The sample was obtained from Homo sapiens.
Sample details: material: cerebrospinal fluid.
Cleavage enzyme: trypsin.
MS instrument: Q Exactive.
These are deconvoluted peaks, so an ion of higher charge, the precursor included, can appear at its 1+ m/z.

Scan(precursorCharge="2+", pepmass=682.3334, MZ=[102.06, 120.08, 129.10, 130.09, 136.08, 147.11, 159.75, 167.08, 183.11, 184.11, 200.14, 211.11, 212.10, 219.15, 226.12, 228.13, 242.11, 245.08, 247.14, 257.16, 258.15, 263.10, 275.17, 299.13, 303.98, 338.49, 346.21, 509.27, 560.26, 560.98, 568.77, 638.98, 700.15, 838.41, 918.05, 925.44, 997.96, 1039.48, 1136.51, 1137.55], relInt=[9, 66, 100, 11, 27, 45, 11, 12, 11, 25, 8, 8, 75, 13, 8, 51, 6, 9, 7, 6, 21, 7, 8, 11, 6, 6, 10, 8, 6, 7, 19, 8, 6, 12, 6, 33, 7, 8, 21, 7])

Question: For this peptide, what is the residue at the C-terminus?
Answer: K, that is, lysine.

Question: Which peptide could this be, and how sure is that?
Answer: INPNSGGTNYAQK - almost certain

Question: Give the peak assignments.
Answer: y1-H2O (129.10), y1-NH3 (130.09), immonium Y (136.08), y1 (147.11), NP-CO internal (184.11), a2 (200.14), b2-NH3 (211.11), NP internal (212.10), b2 (228.13), y2-H2O (257.16), y2-NH3 (258.15), y2 (275.17), PNS internal (299.13), y3 (346.21), y4 (509.27), y11-NH3++ (560.26), y11++ (568.77), y8 (838.41), y9 (925.44), y10 (1039.48)

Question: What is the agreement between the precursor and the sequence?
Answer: Referenced to the computed m/z of 682.3337, the error is -0.4 ppm.